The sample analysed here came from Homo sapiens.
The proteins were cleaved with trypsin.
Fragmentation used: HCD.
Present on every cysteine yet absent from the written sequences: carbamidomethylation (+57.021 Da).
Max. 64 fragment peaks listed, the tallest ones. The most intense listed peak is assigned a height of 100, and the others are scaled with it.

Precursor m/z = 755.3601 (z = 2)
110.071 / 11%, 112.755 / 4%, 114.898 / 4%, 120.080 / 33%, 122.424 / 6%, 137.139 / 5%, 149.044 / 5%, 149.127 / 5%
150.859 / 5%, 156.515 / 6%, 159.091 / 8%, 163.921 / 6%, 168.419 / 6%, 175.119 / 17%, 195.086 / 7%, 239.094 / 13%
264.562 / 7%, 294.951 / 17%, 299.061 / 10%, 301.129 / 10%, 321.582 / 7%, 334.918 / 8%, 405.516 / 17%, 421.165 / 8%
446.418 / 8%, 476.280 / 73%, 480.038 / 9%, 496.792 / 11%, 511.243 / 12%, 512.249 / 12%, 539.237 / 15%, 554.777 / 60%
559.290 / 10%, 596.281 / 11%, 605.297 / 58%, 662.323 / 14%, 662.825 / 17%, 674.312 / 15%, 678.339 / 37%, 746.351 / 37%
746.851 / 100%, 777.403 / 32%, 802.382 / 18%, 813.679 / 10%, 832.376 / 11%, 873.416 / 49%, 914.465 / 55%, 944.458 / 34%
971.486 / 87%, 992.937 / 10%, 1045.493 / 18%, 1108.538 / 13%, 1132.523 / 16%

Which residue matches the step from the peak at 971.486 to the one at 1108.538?
The gap comes to 137.052. The residue that fits is histidine (H), residue mass 137.059.

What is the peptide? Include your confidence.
{"WNTHGHVSDTSIR": 0.99}

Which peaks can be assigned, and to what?
| m/z | ion |
|---|---|
| 110.071 | immonium H |
| 159.091 | immonium W |
| 175.119 | y1 |
| 195.086 | internal HG |
| 301.129 | b2 |
| 476.280 | y4 |
| 511.243 | a4 |
| 539.237 | b4 |
| 554.777 | y10^2 |
| 605.297 | y11^2 |
| 662.323 | y12^2 |
| 662.825 | y12^2+i |
| 678.339 | y6 |
| 746.351 | prec-H2O^2 |
| 746.851 | prec-NH3^2 |
| 777.403 | y7 |
| 832.376 | b7 |
| 914.465 | y8 |
| 971.486 | y9 |
| 1108.538 | y10 |

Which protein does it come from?
Gamma-tubulin complex component 6 (TUBGCP6, Q96RT7), residues 1212 to 1224.

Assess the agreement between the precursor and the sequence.
Since the calculated m/z is 755.3633, the error works out to -4.2 ppm.

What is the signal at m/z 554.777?
The m/z 554.777 peak is y10^2, meaning the last 10 residues (HGHVSDTSIR), charge 2+.

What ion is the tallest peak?
You are looking at prec-NH3^2 at m/z 746.851, which corresponds to the whole peptide after loss of ammonia.